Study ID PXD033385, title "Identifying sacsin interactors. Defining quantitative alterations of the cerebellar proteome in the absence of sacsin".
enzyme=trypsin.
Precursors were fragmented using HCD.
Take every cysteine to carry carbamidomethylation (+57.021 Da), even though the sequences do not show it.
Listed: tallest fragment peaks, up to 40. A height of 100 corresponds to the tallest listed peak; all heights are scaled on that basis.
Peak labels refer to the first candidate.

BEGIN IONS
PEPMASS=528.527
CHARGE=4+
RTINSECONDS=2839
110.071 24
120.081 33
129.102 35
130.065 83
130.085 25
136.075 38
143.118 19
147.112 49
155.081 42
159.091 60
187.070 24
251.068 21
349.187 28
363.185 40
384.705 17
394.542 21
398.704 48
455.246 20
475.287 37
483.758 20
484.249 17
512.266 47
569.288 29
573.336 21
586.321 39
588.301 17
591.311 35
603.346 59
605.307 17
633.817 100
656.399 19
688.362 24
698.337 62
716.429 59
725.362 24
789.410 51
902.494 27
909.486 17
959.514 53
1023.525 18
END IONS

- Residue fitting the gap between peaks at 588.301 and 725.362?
  The observed gap, 137.061, agrees with the residue mass of histidine (H), 137.059.

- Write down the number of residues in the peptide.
  Its length is 18 residues.

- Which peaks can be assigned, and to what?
  633.817: b11++; 698.337: b12++; 159.091: Imm-W; 603.346: y5+; 716.429: y6+; 147.112: y1+; 398.704: b6++; 512.266: b9++; 363.185: b5++; 586.321: y5-NH3+; 475.287: y4+; 129.102: y1-H2O+; 120.081: Imm-F; 902.494: y8+; 130.085: y1-NH3+; 110.071: Imm-H; 187.070: internal-GE; 725.362: b5+; 455.246: b7++; 483.758: b8++; 1023.525: b9+; 909.486: b7+; 588.301: b4+; 605.307: b10++

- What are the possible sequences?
  FRHFHALGGWGELQNTIK
Certainty: 0.99

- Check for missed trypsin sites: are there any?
  1 missed: after R2.

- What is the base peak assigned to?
  For m/z 633.817, the assignment is b11++: the first 11 residues (FRHFHALGGWG), charge 2+.

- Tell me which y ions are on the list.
  y1, y4, y5, y6 and y8.